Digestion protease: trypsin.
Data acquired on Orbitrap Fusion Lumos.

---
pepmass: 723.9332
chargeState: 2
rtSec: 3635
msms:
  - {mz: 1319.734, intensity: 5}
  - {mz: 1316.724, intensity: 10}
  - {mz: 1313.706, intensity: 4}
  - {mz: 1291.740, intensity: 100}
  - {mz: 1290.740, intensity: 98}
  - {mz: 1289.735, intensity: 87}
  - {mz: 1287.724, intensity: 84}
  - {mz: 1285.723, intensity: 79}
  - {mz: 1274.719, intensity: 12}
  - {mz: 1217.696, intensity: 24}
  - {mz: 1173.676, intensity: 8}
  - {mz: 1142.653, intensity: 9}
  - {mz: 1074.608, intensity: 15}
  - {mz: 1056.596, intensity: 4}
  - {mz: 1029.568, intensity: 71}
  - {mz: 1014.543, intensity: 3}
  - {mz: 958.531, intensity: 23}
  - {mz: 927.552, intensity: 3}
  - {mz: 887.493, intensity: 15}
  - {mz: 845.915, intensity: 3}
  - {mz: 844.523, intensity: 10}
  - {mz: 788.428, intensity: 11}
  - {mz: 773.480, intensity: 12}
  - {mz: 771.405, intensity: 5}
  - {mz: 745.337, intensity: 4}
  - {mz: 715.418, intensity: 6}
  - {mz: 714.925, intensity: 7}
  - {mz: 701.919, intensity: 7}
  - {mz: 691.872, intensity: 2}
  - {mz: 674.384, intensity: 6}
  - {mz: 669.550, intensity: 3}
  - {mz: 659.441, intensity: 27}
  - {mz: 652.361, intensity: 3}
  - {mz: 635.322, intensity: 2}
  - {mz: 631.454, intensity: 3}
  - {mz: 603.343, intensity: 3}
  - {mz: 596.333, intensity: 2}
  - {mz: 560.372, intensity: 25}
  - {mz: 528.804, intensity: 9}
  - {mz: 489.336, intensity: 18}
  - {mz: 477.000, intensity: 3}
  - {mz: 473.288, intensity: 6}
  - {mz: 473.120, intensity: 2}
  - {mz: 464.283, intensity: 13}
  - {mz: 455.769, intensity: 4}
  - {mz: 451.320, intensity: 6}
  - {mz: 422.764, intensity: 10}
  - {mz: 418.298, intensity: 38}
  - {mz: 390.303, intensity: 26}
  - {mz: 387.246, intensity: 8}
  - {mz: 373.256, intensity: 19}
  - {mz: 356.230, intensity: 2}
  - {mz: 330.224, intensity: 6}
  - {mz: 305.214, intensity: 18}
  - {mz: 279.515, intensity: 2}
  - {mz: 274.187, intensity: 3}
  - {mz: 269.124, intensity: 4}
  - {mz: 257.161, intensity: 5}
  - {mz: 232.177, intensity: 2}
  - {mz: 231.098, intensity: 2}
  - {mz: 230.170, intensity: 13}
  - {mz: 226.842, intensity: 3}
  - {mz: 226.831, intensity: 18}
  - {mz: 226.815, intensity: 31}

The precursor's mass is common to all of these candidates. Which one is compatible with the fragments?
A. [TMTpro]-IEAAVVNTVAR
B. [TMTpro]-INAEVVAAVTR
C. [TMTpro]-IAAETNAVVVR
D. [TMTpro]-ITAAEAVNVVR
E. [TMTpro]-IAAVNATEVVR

Candidate E: [TMTpro]-IAAVNATEVVR. Count the b and y ions that match: 2 for A, 2 for B, 10 for C, 6 for D and 16 for E.

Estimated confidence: 99%
Identified fragments: 257.161: y2-NH3 | 274.187: y2 | 305.214: tag ion | 356.230: y3-NH3 | 373.256: y3 | 390.303: a1 | 418.298: b1 | 489.336: b2 | 560.372: b3 | 603.343: y5 | 659.441: b4 | 674.384: y6 | 714.925: parent-H2O^2 | 715.418: parent-NH3^2 | 771.405: y7-NH3 | 773.480: b5 | 788.428: y7 | 844.523: b6 | 887.493: y8 | 927.552: b7-H2O | 958.531: y9 | 1029.568: y10 | 1056.596: b8-H2O | 1074.608: b8 | 1173.676: b9